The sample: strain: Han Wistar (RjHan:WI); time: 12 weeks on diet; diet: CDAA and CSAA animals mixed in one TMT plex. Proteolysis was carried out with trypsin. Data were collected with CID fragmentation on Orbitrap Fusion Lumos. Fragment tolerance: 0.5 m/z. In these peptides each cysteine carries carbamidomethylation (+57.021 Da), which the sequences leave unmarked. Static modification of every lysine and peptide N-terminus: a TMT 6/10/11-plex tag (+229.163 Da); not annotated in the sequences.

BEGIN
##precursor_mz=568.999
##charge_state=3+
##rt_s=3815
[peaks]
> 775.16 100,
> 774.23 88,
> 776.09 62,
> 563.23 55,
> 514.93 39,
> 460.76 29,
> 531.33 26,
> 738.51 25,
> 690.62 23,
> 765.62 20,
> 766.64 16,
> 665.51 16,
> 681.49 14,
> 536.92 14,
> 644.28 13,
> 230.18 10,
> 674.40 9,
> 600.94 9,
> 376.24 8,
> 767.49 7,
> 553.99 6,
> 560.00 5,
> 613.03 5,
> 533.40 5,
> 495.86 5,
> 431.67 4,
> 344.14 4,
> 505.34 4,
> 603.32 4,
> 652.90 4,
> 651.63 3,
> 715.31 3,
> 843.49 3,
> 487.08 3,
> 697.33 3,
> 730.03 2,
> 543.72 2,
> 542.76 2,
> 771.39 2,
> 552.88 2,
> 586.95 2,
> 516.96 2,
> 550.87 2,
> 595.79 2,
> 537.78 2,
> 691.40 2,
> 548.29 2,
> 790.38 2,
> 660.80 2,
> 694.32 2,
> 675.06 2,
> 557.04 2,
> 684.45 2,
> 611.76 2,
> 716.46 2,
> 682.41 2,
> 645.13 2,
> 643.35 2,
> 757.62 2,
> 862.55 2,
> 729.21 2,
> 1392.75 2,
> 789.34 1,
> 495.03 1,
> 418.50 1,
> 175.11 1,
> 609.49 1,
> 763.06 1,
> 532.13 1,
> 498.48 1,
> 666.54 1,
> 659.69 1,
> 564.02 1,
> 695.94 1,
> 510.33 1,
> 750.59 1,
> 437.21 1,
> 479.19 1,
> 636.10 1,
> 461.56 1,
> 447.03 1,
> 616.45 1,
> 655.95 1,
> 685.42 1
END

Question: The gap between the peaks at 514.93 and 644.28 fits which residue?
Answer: The step is 129.35; glutamate (E) has residue mass 129.04 and matches it.

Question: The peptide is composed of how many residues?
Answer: It contains 9 residues.

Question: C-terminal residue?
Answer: K, lysine.

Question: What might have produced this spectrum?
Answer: NGNEAQKEK
Assignment confidence: confident
Other contenders: none

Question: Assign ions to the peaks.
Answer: 563.23 p-H2O^3; 514.93 b3; 531.33 y5^2; 665.51 b8^2; 681.49 y8^2; 644.28 b4; 600.94 b7^2; 376.24 y1; 495.86 y4^2; 431.67 y3^2; 344.14 b1; 505.34 y2; 652.90 y7^2; 715.31 b5; 843.49 b6; 697.33 b5-H2O; 586.95 y6-H2O^2; 595.79 y6^2; 716.46 b5 M+1; 645.13 b4 M+1

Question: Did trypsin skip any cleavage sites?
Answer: The number of missed sites is 1: after K7.

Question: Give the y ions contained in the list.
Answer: y1, y2, y3, y4, y5, y6, y7 and y8.

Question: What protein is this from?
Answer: Isovaleryl-CoA dehydrogenase, mitochondrial (Ivd, P12007), residues 141 to 149.